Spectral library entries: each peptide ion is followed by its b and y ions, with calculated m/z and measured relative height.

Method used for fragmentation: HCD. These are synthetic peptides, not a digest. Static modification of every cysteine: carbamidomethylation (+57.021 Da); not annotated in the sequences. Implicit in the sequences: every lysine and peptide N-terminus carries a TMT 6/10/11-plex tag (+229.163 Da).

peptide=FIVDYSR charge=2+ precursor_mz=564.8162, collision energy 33
954.5134/4.00 = b6
867.4814/6.00 = b5
752.3937/6.00 = y6
704.4180/52.00 = b4
639.3097/4.00 = y5
589.3911/8.00 = b3
540.2413/3.00 = y4
490.3227/15.00 = b2
425.2143/100.00 = y3
377.2386/18.99 = b1
262.1510/3.00 = y2
175.1190/33.01 = y1

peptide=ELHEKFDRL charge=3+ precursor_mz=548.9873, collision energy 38
738.3984/13.05 = b4
679.3795/100.00 = b7^2
643.8746/26.10 = y8^2
609.3558/13.05 = b3
587.3325/21.74 = y7^2
548.3318/21.74 = b5^2
518.8030/4.35 = y6^2
472.2969/26.10 = b2
454.2818/17.40 = y5^2
369.7028/8.70 = b4^2
359.2128/30.44 = b1
305.1815/8.70 = b3^2
288.2030/69.58 = y2

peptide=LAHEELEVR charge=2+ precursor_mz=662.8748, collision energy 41
1051.5621/10.00 = b7
982.4952/37.01 = y8
911.4581/15.00 = y7
809.4355/31.01 = b5
774.3992/12.00 = y6
680.3929/10.00 = b4
551.3503/26.00 = b3
526.2847/13.00 = b7^2
516.3140/15.00 = y4
461.7634/9.00 = b6^2
414.2914/13.00 = b2
405.2214/60.01 = b5^2
343.2543/31.01 = b1
340.7001/15.00 = b4^2
274.1874/85.99 = y2
175.1190/100.00 = y1

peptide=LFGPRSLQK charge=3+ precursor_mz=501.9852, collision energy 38
704.4504/50.00 = y4
617.4184/30.00 = y3
581.3507/50.00 = y8^2
564.8400/20.00 = b8^2
547.3442/70.02 = b3
507.8165/20.00 = y7^2
504.3343/79.98 = y2
490.3227/39.99 = b2
400.7527/30.00 = b5^2
376.2757/100.00 = y1
343.2543/50.00 = b1